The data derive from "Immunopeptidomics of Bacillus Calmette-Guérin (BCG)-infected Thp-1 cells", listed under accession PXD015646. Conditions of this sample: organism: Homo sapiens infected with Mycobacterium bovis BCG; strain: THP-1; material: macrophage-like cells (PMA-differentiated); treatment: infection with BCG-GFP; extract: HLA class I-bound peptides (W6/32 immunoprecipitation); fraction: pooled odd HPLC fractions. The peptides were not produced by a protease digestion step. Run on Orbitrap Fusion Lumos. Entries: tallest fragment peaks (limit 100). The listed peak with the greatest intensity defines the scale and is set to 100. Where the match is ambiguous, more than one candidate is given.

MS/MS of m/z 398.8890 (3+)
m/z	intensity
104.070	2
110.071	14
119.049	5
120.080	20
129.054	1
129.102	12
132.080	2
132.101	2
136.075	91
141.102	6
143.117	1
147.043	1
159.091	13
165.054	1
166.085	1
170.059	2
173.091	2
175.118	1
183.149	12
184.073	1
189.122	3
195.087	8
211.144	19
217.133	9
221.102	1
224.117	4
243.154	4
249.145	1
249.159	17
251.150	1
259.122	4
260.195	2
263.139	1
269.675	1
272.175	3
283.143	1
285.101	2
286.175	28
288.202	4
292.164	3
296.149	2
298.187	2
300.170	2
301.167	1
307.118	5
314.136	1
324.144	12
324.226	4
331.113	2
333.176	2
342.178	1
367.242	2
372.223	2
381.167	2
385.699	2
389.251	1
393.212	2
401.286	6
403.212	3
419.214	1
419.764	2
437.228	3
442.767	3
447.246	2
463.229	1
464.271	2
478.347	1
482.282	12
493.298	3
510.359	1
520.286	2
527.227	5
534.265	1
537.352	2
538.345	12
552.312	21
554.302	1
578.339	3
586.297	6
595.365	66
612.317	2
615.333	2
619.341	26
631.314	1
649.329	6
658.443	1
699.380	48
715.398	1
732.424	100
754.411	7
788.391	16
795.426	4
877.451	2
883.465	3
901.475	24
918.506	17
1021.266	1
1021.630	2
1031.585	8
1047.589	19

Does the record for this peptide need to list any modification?
Nope.

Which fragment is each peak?
y1 (132.101); y2 (288.202); y3 (401.286); y4 (538.345); y4²⁺ (269.675); y5 (595.365); y5²⁺ (298.187); y6 (732.424); y7 (918.506); y8 (1031.585); b3 (463.229); y5-NH3 (578.339); y6-NH3 (715.398); y7-NH3 (901.475); a2 (249.159); precursor-NH3³⁺ (393.212); internal-HG (195.087); internal-HL (251.150); internal-LW-CO (272.175); internal-WH-CO (296.149); internal-LW (300.170); internal-WH (324.144); internal-WHG (381.167); internal-LWH (437.228); internal-GHLR (464.271); Imm-H (110.071); Imm-Y (136.075); Imm-W (159.091)

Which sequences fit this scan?
#1 YLWHGHLRL [99%]

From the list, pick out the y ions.
y1, y2, y3, y4, y5, y6, y7 and y8.